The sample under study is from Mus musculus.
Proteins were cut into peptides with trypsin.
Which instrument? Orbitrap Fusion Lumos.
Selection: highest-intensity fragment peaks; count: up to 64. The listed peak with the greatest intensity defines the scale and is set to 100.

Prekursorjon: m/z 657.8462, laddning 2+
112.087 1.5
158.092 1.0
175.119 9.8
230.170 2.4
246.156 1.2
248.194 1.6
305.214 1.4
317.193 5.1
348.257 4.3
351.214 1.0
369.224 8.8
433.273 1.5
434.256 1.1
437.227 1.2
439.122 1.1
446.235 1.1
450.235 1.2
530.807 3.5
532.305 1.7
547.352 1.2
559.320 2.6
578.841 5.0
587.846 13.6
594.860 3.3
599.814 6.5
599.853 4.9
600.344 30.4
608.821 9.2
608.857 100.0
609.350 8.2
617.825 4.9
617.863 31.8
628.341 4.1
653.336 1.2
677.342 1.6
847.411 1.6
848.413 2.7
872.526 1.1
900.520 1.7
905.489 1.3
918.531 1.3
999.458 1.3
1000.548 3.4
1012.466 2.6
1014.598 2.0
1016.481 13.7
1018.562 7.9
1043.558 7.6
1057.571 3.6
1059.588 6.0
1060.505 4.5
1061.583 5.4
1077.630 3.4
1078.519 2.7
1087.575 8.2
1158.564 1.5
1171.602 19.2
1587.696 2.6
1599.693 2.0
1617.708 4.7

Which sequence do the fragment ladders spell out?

Precursor at m/z 657.8462 and 2+, hence neutral mass 1313.678 Da.

The y ions, taken from the C-terminus, build up from water plus a proton (19.018):
y1 175.119: +156.101 = R
y2 246.156: +71.037 = A
y3 317.193: +71.037 = A
y4 446.235: +129.042 = E
y5 559.320: +113.085 = L/I
Delta (MH+ - last y): 755.37 = residues not identified by this step

These singly charged ions give only part of the sequence: (755.37 Da)LEAAR. Read L as L or I.

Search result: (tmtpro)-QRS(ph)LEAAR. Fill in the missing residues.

Gap 755.37 -> (tmtpro)-QRS(ph) (755.365)
The whole peptide comes to 1313.678 Da, against 1313.678 measured.

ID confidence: very high
Ions assigned: 112.087 [imm. R-NH3]; 158.092 [y1-NH3]; 175.119 [y1]; 246.156 [y2]; 305.214 [tag ion]; 317.193 [y3]; 433.273 [b1]; 446.235 [y4]; 559.320 [y5]; 608.857 [prec-H3PO4++]; 628.341 [y6-H3PO4]; 900.520 [b5-H3PO4]